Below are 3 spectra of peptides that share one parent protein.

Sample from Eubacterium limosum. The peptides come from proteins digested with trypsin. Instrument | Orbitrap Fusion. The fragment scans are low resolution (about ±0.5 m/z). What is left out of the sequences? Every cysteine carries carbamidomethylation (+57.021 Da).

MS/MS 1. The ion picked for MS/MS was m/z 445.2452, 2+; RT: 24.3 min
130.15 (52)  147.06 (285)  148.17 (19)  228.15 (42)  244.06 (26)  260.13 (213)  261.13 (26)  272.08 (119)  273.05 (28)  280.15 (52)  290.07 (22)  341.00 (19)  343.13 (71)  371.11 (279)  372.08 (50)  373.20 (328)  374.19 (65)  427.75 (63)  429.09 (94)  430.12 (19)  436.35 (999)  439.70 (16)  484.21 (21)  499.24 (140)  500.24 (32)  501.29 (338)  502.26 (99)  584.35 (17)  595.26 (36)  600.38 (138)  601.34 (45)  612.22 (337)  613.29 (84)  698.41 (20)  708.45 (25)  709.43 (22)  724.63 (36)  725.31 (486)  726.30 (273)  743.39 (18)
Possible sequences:
* ECVQLIK: 99%
Ion assignments: [(436.35, "parent-H2O 2+"), (725.31, "b6-H2O"), (501.29, "y4"), (612.22, "b5-H2O"), (373.20, "y3"), (147.06, "y1"), (371.11, "b3-H2O"), (260.13, "y2"), (499.24, "b4-H2O"), (600.38, "y5"), (272.08, "b2-H2O"), (502.26, "y4 M+1"), (613.29, "b5-H2O M+1"), (374.19, "y3 M+1"), (372.08, "b3-H2O M+1"), (601.34, "y5 M+1"), (290.07, "b2"), (484.21, "y4-NH3")]

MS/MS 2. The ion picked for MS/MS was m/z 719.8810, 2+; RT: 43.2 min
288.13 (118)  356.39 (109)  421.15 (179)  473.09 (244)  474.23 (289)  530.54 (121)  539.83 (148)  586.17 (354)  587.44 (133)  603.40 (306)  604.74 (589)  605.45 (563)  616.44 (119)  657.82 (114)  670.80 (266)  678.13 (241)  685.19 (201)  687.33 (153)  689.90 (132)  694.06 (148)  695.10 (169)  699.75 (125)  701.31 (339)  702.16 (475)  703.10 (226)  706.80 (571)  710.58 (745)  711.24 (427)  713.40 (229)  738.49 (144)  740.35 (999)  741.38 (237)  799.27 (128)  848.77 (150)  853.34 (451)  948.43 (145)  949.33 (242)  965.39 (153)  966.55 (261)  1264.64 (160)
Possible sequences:
* DDIELIHESVLR: 99%
Ion assignments: [(740.35, "y6"), (710.58, "parent-H2O 2+"), (604.74, "y10 2+"), (853.34, "y7"), (586.17, "b5"), (603.40, "y5"), (474.23, "y4"), (966.55, "y8"), (473.09, "b4"), (741.38, "y6 M+1"), (1264.64, "b11"), (965.39, "b8"), (288.13, "y2")]

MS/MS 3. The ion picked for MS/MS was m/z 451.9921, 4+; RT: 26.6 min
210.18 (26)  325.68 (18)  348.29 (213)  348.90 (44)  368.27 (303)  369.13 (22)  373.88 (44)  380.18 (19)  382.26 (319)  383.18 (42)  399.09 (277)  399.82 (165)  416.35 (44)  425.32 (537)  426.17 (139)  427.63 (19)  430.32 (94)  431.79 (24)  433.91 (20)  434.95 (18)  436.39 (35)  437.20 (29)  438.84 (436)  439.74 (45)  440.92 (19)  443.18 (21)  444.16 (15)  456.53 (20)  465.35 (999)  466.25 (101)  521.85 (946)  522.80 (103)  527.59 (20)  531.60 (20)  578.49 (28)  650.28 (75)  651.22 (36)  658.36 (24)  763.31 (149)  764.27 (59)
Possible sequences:
* KPM[+15.9949]YNILGITPHNYK: 99%
Ion assignments: [(465.35, "y8 2+"), (521.85, "y9 2+"), (438.84, "b7 2+"), (382.26, "b6 2+"), (348.29, "y9 3+"), (763.31, "b6"), (650.28, "b5"), (764.27, "b6 M+1"), (651.22, "b5 M+1"), (578.49, "y10 2+"), (658.36, "y5")]

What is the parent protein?
Trimethylamine methyltransferase (B2M23_02255, A0AAC9QRJ9).

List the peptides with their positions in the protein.
DDIELIHESVLR (14-25), KPMYNILGITPHNYK (163-177), ECVQLIK (187-193).

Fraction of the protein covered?
The coverage comes to 34 of 484 residues, or 7%.